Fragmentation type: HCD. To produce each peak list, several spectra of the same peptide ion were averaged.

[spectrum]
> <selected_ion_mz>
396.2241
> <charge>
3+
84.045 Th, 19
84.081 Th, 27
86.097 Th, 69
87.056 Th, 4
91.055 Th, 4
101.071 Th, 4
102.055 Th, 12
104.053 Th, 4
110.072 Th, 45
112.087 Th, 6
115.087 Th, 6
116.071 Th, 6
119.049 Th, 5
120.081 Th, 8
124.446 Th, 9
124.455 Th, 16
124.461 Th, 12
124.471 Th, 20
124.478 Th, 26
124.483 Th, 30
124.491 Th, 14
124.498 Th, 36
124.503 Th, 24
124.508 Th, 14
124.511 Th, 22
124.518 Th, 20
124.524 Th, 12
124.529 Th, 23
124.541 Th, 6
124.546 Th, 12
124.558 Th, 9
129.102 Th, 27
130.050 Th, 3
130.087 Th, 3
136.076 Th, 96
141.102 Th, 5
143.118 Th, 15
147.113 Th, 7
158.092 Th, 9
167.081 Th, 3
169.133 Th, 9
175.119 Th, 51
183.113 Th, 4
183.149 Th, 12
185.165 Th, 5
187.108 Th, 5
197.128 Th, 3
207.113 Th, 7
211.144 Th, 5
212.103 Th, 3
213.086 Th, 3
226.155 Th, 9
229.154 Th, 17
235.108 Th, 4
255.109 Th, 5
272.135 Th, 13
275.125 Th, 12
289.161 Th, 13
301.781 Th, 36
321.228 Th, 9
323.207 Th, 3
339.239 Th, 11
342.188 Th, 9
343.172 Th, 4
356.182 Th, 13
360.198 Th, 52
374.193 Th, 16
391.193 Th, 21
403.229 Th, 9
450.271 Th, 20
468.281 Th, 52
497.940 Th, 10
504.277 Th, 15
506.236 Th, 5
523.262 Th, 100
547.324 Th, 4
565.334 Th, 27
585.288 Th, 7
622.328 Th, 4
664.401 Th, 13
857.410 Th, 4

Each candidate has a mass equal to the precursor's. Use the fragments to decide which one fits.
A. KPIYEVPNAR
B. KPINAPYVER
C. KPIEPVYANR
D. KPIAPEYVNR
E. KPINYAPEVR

The answer is C, KPIEPVYANR. Count the b and y ions that match: 5 for A, 4 for B, 10 for C, 4 for D and 4 for E.

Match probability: 99%
Assignments: 175.119 is y1 | 289.161 is y2 | 360.198 is y3 | 523.262 is y4 | 622.328 is y5 | 226.155 is b2 | 339.239 is b3 | 468.281 is b4 | 565.334 is b5 | 664.401 is b6 | 158.092 is y1-NH3 | 272.135 is y2-NH3 | 342.188 is y3-H2O | 343.172 is y3-NH3 | 506.236 is y4-NH3 | 321.228 is b3-H2O | 450.271 is b4-H2O | 547.324 is b5-H2O | 169.133 is int. PV-CO | 183.149 is int. PI-CO | 197.128 is int. PV | 207.113 is int. YA-CO | 211.144 is int. PI | 235.108 is int. YA | 84.045 is imm(E-H2O) | 84.081 is imm(K-NH3) | 86.097 is imm(L/I) | 87.056 is imm(N) | 102.055 is imm(E) | 112.087 is imm(R-NH3) | 136.076 is imm(Y)